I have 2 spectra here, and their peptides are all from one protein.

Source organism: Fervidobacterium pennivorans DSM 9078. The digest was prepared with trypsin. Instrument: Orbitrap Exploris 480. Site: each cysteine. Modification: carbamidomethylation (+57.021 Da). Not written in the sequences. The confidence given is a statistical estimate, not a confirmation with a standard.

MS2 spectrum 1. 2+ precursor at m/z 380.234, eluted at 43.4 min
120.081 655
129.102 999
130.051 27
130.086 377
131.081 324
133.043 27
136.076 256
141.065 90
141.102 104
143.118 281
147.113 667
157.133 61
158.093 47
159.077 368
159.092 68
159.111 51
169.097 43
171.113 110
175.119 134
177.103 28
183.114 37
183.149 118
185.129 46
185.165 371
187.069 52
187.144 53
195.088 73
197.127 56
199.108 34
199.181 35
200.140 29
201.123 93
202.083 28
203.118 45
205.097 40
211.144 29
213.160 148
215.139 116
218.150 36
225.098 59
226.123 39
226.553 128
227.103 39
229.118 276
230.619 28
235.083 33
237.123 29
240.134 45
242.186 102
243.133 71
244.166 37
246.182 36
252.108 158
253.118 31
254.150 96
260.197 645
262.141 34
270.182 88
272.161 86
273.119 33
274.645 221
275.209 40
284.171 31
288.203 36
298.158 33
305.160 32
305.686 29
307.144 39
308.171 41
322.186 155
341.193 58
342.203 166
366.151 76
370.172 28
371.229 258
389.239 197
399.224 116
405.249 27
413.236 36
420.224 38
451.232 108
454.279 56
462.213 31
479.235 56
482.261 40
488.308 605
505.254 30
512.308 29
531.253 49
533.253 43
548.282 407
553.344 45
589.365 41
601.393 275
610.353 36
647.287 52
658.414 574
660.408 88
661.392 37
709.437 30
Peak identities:
  147.11 y1 +K
  260.20 y2 +L
  389.24 y3 +E
  488.31 y4 +V
  601.39 y5 +I
  658.41 y6 +G
  159.08 b2 +TG
  272.16 b3 +I
  371.23 b4 +V
  129.10 y1-H2O
  130.09 y1-NH3
  242.19 y2-H2O
  141.07 b2-H2O
  254.15 b3-H2O
  482.26 b5-H2O
  131.08 a2
  244.17 a3
  270.18 GIV internal
  342.20 IVE internal
  399.22 GIVE internal
Proposed peptide: TGIVELK (near certain, 99%)

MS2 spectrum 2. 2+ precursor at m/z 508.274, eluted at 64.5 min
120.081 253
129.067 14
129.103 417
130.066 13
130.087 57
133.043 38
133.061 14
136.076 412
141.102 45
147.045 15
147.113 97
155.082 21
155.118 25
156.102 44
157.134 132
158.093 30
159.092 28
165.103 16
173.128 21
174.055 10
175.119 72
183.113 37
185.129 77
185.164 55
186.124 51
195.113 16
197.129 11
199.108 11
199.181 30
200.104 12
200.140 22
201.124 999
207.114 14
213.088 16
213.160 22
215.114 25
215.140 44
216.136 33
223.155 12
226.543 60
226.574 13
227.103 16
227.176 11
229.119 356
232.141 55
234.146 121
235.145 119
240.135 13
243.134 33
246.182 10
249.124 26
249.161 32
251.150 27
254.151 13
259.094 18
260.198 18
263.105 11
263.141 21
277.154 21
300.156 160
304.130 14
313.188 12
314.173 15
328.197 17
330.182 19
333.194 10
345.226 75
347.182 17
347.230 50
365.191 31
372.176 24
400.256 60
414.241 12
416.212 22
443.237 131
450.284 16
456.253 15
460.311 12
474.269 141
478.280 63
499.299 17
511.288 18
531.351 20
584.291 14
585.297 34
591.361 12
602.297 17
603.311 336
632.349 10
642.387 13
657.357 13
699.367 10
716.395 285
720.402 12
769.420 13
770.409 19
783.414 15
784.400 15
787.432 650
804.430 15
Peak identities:
  175.12 y1 +R
  232.14 y2 +G
  345.23 y3 +L
  474.27 y4 +E
  603.31 y5 +E
  716.40 y6 +L
  787.43 y7 +A
  229.12 b2 +DI
  300.16 b3 +A
  158.09 y1-NH3
  215.11 y2-NH3
  328.20 y3-NH3
  456.25 y4-H2O
  585.30 y5-H2O
  699.37 y6-NH3
  769.42 y7-H2O
  770.41 y7-NH3
  201.12 a2
  157.13 IA-CO internal
  185.13 IA internal
  215.14 LE-CO internal
  243.13 LE internal
  259.09 EE internal
  314.17 ALE internal
  372.18 LEE internal
Proposed peptide: DIALEELGR (near certain, 99%)

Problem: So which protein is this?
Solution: 2-oxoacid:acceptor oxidoreductase, gamma subunit, pyruvate/2-ketoisovalerate family (Ferpe_1203, H9UCP8).

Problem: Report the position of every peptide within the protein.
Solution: DIALEELGR (125-133), TGIVELK (148-154).

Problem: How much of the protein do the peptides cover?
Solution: 8% of the sequence (16 out of 191 residues).